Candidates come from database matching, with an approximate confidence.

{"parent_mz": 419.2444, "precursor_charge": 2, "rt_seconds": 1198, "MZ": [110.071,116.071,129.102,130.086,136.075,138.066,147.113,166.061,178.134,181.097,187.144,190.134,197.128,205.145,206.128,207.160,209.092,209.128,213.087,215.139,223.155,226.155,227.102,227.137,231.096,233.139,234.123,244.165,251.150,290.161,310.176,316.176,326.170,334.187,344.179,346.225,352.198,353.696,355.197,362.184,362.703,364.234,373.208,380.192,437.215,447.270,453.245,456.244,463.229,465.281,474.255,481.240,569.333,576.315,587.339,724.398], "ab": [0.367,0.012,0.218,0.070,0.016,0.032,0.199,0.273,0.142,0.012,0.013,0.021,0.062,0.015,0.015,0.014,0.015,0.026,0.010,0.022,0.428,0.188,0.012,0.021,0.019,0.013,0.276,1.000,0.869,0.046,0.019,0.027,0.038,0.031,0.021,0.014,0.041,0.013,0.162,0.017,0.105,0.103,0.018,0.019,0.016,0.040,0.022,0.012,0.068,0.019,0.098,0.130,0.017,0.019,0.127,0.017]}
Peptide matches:
1. LHITEPK | secure, 99%
PTMs: none
Matched intensity: 81%
Bond coverage: 6 of 6
Precursor neutral mass: 836.474 Da
Fragment assignments:
- 110.071: H immonium
- 129.102: y1-H2O+
- 130.086: y1-NH3+
- 147.113: y1+
- 187.144: int IT-CO
- 197.128: int IT-H2O
- 209.092: int EP-H2O
- 213.087: int TE-H2O
- 215.139: int IT
- 223.155: a2+
- 226.155: y2-H2O+
- 227.102: int EP
- 227.137: y2-NH3+
- 231.096: int TE
- 233.139: b2-H2O+
- 244.165: y2+
- 251.150: b2+
- 326.170: int ITE-H2O
- 334.187: int HIT-H2O
- 344.179: int ITE
- 346.225: b3-H2O+
- 352.198: int HIT
- 353.696: y6-H2O++
- 355.197: y3-H2O+
- 362.703: y6++
- 364.234: b3+
- 373.208: y3+
- 447.270: b4-H2O+
- 456.244: y4-H2O+
- 465.281: b4+
- 474.255: y4+
- 481.240: int HITE
- 569.333: y5-H2O+
- 576.315: b5-H2O+
- 587.339: y5+
- 724.398: y6+

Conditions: Conditions of this sample: run type: standard. Fragmentation mode: HCD. Source: synthetic peptides.